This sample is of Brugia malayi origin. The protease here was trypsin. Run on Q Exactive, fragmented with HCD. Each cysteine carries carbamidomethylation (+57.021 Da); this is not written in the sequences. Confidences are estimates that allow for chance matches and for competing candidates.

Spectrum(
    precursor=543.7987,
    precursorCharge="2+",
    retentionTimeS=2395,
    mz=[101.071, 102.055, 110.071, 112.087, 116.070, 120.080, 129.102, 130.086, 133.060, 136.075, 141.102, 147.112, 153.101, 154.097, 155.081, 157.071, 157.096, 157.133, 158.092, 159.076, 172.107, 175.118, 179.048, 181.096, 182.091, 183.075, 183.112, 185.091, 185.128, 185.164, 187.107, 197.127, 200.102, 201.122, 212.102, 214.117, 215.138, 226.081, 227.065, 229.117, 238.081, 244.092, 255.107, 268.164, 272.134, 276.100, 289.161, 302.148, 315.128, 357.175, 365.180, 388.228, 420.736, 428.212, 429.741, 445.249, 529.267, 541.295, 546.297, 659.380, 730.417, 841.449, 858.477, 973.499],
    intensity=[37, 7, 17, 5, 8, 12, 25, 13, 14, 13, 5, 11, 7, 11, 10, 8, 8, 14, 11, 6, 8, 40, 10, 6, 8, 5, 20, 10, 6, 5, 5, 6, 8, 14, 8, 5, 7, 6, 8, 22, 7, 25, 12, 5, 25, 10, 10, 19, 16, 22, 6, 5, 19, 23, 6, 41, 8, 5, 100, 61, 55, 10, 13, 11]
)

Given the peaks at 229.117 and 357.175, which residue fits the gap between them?
That is a gap of 128.058, so it matches glutamine (Q) (residue mass 128.059).

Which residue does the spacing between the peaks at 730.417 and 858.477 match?
For a gap of 128.060, the match is glutamine (Q), with residue mass 128.059.

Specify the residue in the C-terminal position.
Arginine, symbol R.

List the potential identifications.
LDQAITGVNR - 99%

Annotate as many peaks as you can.
175.118 (y1 +R) | 289.161 (y2 +N) | 388.228 (y3 +V) | 445.249 (y4 +G) | 546.297 (y5 +T) | 659.380 (y6 +I) | 730.417 (y7 +A) | 858.477 (y8 +Q) | 429.741 (y8(2+)) | 973.499 (y9 +D) | 229.117 (b2 +LD) | 357.175 (b3 +Q) | 428.212 (b4 +A) | 541.295 (b5 +I) | 158.092 (y1-NH3) | 272.134 (y2-NH3) | 529.267 (y5-NH3) | 841.449 (y8-NH3) | 420.736 (y8-H2O(2+)) | 201.122 (a2) | 129.102 (internal GV-CO) | 157.096 (internal GV) | 157.133 (internal AI-CO) | 159.076 (internal TG) | 172.107 (internal QA-CO) | 185.128 (internal AI) | 197.127 (internal IT-H2O) | 200.102 (internal QA) | 214.117 (internal VN) | 215.138 (internal IT) | 244.092 (internal DQ) | 315.128 (internal DQA) | 101.071 (imm(Q)) | 112.087 (imm(R-NH3))

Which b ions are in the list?
b2, b3, b4 and b5.

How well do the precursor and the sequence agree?
The error is -0.1 ppm relative to the theoretical m/z of 543.7987.